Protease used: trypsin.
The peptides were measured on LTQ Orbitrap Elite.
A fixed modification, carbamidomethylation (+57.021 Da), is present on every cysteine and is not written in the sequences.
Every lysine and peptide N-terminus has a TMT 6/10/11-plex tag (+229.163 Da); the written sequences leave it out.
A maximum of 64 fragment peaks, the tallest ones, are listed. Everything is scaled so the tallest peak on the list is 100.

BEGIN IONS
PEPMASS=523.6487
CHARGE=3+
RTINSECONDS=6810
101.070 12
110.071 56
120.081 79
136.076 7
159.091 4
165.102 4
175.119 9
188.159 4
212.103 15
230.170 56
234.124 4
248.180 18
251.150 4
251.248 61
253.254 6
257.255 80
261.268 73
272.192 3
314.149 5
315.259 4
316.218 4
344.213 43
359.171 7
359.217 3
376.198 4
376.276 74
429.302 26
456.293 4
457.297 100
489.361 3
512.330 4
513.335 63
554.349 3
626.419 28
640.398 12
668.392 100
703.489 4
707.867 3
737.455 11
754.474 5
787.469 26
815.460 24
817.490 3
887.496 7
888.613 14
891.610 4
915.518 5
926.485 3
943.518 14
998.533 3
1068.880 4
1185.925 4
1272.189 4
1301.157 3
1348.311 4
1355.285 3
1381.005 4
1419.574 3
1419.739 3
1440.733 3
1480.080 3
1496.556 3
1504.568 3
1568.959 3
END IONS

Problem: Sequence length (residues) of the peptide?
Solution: Residue count: 9.

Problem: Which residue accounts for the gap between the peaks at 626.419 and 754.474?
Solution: The two peaks differ by 128.055; this matches glutamine (Q), residue mass 128.059.

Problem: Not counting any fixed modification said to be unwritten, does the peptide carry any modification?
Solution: No reportable modification.

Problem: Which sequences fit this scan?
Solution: {"NLPNFQLHK": "confident"}

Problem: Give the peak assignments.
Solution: 668.392 is b4; 457.297 is b2; 120.081 is imm(F); 376.276 is y1; 513.335 is y2; 230.170 is cleaved tag; 110.071 is imm(H); 344.213 is b1; 626.419 is y3; 787.469 is a5; 429.302 is a2; 815.460 is b5; 212.103 is int. PN; 943.518 is b6; 640.398 is a4; 101.070 is imm(Q); 737.455 is y4-NH3; 359.171 is int. PNF; 915.518 is a6; 754.474 is y4; 251.150 is int. LH; 316.218 is a1; 554.349 is b3; 926.485 is b6-NH3

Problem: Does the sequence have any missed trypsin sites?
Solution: The peptide contains none.

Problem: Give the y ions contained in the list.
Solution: y1, y2, y3 and y4.

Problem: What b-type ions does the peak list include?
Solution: b1, b2, b3, b4, b5 and b6.